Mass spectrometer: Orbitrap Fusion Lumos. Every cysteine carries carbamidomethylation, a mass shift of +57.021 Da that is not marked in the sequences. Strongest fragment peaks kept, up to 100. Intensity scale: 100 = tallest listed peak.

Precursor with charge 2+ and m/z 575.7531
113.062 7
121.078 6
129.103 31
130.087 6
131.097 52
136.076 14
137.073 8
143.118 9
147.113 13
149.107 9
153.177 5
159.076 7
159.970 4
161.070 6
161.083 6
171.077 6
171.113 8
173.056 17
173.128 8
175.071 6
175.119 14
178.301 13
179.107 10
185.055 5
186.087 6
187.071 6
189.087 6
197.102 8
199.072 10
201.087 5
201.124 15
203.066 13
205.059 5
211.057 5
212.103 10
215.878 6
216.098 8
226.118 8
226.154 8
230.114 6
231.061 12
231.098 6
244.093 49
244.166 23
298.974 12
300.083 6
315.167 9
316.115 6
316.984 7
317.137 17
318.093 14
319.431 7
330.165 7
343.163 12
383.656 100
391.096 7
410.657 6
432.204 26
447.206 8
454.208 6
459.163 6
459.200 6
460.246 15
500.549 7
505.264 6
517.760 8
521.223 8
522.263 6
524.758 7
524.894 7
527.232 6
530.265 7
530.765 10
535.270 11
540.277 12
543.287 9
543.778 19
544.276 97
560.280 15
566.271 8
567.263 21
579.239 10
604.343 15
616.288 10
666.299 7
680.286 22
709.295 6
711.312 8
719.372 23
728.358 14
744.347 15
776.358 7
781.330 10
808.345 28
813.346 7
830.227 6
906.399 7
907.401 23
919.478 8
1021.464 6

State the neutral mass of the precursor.
1149.492 Da, where the mass equals 2 times (m/z − 1.00728).

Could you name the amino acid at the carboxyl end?
R (arginine).

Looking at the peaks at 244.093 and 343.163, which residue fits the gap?
Measured gap 99.070 versus residue mass 99.068: a match to valine (V).

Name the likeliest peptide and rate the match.
DGAVQTM[Oxidation]PCR
Confidence: almost certain, 99%

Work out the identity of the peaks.
175.119 = y1 +R, 432.204 = y3 +PC, 579.239 = y4 +M[Oxidation], 680.286 = y5 +T, 808.345 = y6 +Q, 454.208 = y7++ +V, 173.056 = b2 +DG, 244.093 = b3 +A, 343.163 = b4 +V, 317.137 = y2-H2O, 616.288 = y5-CH4SO, 744.347 = y6-CH4SO, 216.098 = a3, 315.167 = a4

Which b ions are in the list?
b2, b3 and b4.

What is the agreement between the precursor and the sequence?
Taking 575.7526 as the calculated m/z, the error equals +0.8 ppm.